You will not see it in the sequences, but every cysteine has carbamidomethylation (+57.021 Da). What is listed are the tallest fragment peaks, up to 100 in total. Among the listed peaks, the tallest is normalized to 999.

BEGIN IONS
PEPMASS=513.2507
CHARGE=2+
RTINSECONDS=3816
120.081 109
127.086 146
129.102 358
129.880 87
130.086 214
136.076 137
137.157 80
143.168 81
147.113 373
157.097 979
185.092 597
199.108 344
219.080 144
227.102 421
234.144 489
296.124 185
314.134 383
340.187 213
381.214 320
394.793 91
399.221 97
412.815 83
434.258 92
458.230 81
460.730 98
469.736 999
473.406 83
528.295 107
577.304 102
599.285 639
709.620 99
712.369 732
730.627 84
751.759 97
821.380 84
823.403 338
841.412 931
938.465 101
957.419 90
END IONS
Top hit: SPELSMFSK, very high, 99%
Modified residues: none; Chemical formula: C45H72N10O15S; Precursor mass error: -3.0 ppm; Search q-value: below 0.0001; Observed mass: 1024.487 Da
Peak identities:
- 147.113: y1
- 234.144: y2
- 381.214: y3
- 599.285: y5
- 712.369: y6
- 841.412: y7
- 938.465: y8
- 469.736: y8^2
- 185.092: b2
- 314.134: b3
- 129.102: y1-H2O
- 130.086: y1-NH3
- 823.403: y7-H2O
- 460.730: y8-H2O^2
- 296.124: b3-H2O
- 157.097: a2
- 199.108: PE-CO internal
- 219.080: SM internal
- 227.102: PE internal
- 340.187: PEL internal
- 120.081: imm. F

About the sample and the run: The protease here was trypsin. Tandem mass spectra were obtained on Orbitrap Exploris 480 by means of HCD fragmentation.